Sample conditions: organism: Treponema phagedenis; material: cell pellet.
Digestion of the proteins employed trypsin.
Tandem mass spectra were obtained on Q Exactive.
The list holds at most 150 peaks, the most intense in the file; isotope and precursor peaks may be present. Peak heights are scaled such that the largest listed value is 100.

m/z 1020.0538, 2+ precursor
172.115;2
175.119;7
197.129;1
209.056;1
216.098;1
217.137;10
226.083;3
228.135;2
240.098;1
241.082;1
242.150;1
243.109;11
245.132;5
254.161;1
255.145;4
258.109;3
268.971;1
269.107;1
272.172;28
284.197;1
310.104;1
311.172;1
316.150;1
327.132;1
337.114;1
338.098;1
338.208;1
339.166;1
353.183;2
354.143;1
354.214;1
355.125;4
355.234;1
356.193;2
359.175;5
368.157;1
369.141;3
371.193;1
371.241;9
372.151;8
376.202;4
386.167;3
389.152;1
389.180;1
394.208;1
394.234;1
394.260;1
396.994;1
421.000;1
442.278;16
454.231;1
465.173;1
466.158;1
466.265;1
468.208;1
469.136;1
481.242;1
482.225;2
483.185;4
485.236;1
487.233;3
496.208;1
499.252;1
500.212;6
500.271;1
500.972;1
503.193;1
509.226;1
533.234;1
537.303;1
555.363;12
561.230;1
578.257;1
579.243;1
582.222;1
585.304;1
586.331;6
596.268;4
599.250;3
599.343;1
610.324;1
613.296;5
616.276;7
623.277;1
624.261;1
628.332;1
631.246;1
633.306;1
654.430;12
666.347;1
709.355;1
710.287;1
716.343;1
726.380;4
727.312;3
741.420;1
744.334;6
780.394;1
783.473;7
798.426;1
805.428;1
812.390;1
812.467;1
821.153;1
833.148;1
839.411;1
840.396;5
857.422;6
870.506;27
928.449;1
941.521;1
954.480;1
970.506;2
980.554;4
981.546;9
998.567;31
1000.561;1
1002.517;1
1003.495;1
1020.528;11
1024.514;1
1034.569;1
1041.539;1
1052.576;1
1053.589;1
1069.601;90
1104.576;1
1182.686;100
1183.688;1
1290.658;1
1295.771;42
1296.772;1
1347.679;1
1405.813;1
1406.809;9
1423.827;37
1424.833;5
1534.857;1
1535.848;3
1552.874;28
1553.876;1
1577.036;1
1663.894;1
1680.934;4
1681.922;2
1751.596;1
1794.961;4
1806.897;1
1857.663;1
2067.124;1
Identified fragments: y1 at 175.119 | y2 at 272.172 | y3 at 371.241 | y4 at 442.278 | y5 at 555.363 | y6 at 654.430 | y7 at 783.473 | y8 at 870.506 | y9 at 998.567 | y10 at 1069.601 | y11 at 1182.686 | y12 at 1295.771 | y13 at 1423.827 | y14 at 1552.874 | y15 at 1680.934 | y16 at 1794.961 | b2 at 245.132 | b3 at 359.175 | b4 at 487.233 | b5 at 616.276 | b6 at 744.334 | b7 at 857.422 | b8 at 970.506 | b9 at 1041.539 | y2-H2O at 254.161 | y2-NH3 at 255.145 | y3-NH3 at 354.214 | y9-H2O at 980.554 | y9-NH3 at 981.546 | y10-NH3 at 1052.576 | y13-H2O at 1405.813 | y13-NH3 at 1406.809 | y14-H2O at 1534.857 | y14-NH3 at 1535.848 | y15-NH3 at 1663.894 | b5-NH3 at 599.250 | b6-NH3 at 727.312 | b7-H2O at 839.411 | b7-NH3 at 840.396 | b9-NH3 at 1024.514 | a2 at 217.137 | a6 at 716.343 | int. VP at 197.129 | int. QS at 216.098 | int. IN at 228.135 | int. QE-H2O at 240.098 | int. QI at 242.150 | int. NQ at 243.109 | int. QE at 258.109 | int. VIA at 284.197 | int. SEV at 316.150 | int. EQI-H2O at 353.183 | int. NQE-H2O at 354.143 | int. QIL at 355.234 | int. INQ at 356.193 | int. QEQ-H2O at 368.157 | int. EQI at 371.193 | int. NQE at 372.151 | int. QEQ at 386.167 | int. INQE at 485.236 | int. QEQI at 499.252 | int. NQEQ at 500.212 | y11 13C at 1183.688 | y12 13C at 1296.772 | y13 13C at 1424.833 | y14 13C at 1553.876
Proposed sequence: MINQEQILAQSEVIAVPR (confidence 99%)
Mods: none
Calculated mass: 2038.0881 Da
Share of listed intensity explained: 85%
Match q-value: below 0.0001
From protein: DUF4912 domain-containing protein (FUT82_06125, A0A0B7GQR7)
Neutral mass: 2038.093 Da
Order taken from the database: M1-I2